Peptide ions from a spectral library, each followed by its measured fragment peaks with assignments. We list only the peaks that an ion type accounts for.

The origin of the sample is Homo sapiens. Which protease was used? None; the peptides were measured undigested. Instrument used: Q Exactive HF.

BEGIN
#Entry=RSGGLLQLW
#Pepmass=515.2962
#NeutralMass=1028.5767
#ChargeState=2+
| Ion m/z | intensity | Annotation |
| :-: | :-: | :-: |
| 84.0447 | 113 | immonium Q-NH3 |
| 86.0968 | 999 | immonium L/I |
| 101.0712 | 178 | immonium Q |
| 159.0913 | 174 | immonium W |
| 205.0966 | 381 | y(1) |
| 242.1490 | 46 | int LQ |
| 318.1811 | 95 | y(2) |
| 471.2664 | 321 | b(5) |
| 556.3525 | 96 | a(6) |
| 584.3521 | 216 | b(6) |
| 684.4126 | 192 | a(7) |
| 712.4048 | 408 | b(7) |
| 797.4990 | 320 | a(8) |
| 825.4912 | 100 | b(8) |
END
Chance of being right: 98%

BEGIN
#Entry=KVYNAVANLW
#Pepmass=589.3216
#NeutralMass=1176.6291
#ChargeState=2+
| Ion m/z | intensity | Annotation |
| :-: | :-: | :-: |
| 84.0812 | 765 | immonium K-NH3 |
| 86.0968 | 999 | immonium L/I |
| 87.0557 | 124 | immonium N |
| 101.1072 | 69 | a(1) |
| 136.0755 | 230 | immonium Y |
| 159.0915 | 339 | immonium W |
| 205.0966 | 327 | y(1) |
| 285.1555 | 56 | int NAV |
| 318.1808 | 98 | y(2) |
| 349.1478 | 55 | int YNA |
| 448.2146 | 43 | int VYNA |
| 559.2904 | 43 | b(5)-NH3 |
| 576.3089 | 115 | b(5) |
| 675.3777 | 56 | b(6) |
| 746.4066 | 47 | b(7) |
END
Chance of being right: 99%

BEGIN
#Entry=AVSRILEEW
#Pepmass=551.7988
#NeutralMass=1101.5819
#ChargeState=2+
| Ion m/z | intensity | Annotation |
| :-: | :-: | :-: |
| 84.0447 | 237 | immonium E-H2O |
| 86.0967 | 999 | immonium L/I |
| 102.0551 | 309 | immonium E |
| 143.1176 | 367 | a(2) |
| 159.0913 | 292 | immonium W |
| 171.1123 | 119 | b(2) |
| 205.0967 | 432 | y(1) |
| 231.0968 | 123 | int EE-CO |
| 243.1325 | 149 | int LE |
| 259.0909 | 49 | int EE |
| 316.1278 | 157 | y(2)-H2O |
| 414.2454 | 105 | b(4) |
| 527.3258 | 44 | b(5) |
| 612.4136 | 80 | a(6) |
| 640.4110 | 137 | b(6) |
| 741.4599 | 133 | a(7) |
| 769.4558 | 243 | b(7) |
| 870.5016 | 208 | a(8) |
| 898.4948 | 170 | b(8) |
| 932.4774 | 178 | y(7) |
END
Chance of being right: 99%